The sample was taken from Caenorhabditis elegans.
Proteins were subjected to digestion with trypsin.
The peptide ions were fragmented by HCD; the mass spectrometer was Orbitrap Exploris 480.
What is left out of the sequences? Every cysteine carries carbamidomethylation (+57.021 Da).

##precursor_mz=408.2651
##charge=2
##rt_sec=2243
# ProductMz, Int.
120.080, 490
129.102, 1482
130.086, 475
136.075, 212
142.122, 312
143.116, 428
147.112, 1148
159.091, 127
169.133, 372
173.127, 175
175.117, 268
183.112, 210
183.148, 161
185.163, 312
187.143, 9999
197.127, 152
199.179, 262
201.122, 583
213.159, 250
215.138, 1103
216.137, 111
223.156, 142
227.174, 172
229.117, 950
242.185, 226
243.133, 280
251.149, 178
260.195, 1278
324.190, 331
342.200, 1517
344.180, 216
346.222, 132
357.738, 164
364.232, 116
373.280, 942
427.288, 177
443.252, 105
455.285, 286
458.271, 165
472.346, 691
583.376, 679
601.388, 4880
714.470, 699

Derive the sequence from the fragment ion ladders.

Neutral precursor mass: 814.516 Da, from m/z 408.2651 at charge 2+.

The y-ion series, read from the C-terminus, with a start of 19.018 (water plus a proton):
y1 147.112: +128.094 = K
y2 260.195: +113.083 = L/I
y3 373.280: +113.085 = L/I
y4 472.346: +99.066 = V
y5 601.388: +129.042 = E
y6 714.470: +113.082 = L/I
What is left from the last y ion to MH+: 101.05 = T

The b series goes from the N-terminus, and its starting value is a proton (1.007):
b2 215.138: +214.131 = possibly L/I + T (order not shown)
b3 344.180: +129.042 = E

Match = TIEVLLK, mass (calc.) = 814.516 Da. Note that the steps do not separate L from I.

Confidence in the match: 0.99
Peak annotations:
147.11,y1
260.20,y2
373.28,y3
472.35,y4
601.39,y5
714.47,y6
357.74,y6++
215.14,b2
344.18,b3
129.10,y1-H2O
130.09,y1-NH3
242.19,y2-H2O
583.38,y5-H2O
197.13,b2-H2O
187.14,a2
185.16,VL-CO internal
199.18,LL-CO internal
201.12,EV-CO internal
213.16,VL internal
227.17,LL internal
229.12,EV internal
243.13,IE internal
324.19,IEV-H2O internal
342.20,IEV internal
455.29,IEVL internal